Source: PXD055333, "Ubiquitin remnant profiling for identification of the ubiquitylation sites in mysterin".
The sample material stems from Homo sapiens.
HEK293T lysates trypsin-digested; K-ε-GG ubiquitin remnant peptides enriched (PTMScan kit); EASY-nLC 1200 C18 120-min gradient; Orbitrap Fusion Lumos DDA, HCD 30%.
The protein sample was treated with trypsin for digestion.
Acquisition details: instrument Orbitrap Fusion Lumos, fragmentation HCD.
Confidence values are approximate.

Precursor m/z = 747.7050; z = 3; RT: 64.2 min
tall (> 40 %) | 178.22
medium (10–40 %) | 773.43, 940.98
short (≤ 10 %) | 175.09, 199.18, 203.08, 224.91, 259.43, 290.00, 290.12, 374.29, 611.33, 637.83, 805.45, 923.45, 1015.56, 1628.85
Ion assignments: y7 at 773.43, y8 +K[GG] at 1015.56, y17²⁺ at 940.98, b2 +MA at 203.08, b3 +S at 290.12, a2 at 175.09
Possible sequences:
- MASAPASYGSTTTK[GG]PMGLLSR, probability 90%
PTMs: a diglycine remnant of ubiquitin on K14; Calculated monoisotopic mass: 2240.0929 Da; Share of listed intensity explained: 35%; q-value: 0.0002; Protein match: Sec1 family domain-containing protein 1 (SCFD1, Q8WVM8); Residues whose order the peaks leave open: M1-A2, P5-T13, P15-R21